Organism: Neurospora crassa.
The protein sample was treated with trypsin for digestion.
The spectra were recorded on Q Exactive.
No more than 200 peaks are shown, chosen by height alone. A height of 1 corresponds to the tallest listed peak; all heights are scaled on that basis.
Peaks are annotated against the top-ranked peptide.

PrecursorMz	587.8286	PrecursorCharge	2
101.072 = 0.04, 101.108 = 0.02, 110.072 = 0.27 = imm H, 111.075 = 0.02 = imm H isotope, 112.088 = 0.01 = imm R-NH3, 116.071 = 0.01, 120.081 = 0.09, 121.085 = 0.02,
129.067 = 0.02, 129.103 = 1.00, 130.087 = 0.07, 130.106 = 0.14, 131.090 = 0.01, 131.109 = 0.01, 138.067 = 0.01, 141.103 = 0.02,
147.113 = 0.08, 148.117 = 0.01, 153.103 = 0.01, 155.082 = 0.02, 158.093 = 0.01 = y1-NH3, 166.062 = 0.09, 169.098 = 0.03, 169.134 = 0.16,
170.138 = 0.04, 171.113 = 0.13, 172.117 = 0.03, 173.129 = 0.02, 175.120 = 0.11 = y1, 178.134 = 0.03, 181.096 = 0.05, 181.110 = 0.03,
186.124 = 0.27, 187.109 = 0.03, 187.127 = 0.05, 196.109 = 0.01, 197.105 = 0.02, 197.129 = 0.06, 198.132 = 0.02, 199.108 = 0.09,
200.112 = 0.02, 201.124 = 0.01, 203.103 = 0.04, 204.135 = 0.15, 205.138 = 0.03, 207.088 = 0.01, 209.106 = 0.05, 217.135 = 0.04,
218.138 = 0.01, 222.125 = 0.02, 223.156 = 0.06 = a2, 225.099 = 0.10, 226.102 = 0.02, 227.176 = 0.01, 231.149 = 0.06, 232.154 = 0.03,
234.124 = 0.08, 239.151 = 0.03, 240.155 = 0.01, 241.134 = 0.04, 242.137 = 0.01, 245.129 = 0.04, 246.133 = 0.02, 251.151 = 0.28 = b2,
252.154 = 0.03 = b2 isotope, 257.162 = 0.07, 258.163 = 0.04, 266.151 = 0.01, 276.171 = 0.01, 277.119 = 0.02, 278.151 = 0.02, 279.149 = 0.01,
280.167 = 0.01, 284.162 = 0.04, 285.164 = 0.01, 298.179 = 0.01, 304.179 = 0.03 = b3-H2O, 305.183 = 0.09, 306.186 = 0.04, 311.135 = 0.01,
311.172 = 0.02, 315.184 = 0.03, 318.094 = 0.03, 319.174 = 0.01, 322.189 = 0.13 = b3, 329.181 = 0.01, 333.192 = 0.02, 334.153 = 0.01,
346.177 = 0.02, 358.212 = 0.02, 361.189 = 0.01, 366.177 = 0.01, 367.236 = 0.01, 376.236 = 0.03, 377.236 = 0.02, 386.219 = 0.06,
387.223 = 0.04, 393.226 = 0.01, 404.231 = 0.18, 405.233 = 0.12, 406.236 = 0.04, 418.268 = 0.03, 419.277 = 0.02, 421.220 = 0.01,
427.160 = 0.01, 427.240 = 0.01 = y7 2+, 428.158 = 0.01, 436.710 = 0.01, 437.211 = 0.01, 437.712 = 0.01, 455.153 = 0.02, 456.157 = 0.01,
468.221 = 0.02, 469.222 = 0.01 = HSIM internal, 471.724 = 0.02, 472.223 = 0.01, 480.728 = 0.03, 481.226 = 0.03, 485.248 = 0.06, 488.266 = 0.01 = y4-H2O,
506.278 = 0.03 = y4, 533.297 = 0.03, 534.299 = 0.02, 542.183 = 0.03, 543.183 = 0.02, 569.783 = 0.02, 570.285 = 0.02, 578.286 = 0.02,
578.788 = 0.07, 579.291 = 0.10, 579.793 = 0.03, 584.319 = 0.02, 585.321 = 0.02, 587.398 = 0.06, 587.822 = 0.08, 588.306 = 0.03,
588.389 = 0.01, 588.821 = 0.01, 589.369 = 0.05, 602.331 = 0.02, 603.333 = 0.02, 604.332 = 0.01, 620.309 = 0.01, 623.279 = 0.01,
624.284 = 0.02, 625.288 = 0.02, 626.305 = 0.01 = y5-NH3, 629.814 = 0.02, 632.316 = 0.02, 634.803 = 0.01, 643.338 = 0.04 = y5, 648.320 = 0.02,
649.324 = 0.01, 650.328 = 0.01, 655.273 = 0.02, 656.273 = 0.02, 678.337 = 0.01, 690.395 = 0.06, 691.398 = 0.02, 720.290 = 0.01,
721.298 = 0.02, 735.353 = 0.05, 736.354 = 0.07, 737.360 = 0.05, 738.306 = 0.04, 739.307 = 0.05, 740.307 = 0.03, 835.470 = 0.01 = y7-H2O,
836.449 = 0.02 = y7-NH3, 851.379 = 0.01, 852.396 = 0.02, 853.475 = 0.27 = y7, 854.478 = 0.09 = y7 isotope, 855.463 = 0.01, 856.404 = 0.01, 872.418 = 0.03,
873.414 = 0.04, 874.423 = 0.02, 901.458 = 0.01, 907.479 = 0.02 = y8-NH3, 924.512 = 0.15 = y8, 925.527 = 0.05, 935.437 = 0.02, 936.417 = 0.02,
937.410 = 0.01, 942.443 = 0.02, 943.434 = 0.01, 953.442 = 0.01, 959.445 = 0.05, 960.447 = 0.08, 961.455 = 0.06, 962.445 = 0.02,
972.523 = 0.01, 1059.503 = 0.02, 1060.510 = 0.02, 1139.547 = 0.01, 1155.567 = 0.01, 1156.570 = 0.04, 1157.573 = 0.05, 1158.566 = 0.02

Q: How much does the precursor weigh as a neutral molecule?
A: By the relation M = (m/z − 1.00728) × 2, M is 1173.643 Da.

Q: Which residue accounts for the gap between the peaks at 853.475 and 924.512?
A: The gap equals 71.037 and corresponds to alanine (A), which has a residue mass of 71.037.

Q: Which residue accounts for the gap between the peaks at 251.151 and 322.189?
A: A gap of 71.038 fits alanine (A), residue mass 71.037.

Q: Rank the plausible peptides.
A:
1. LHAPIHSIMR - almost certain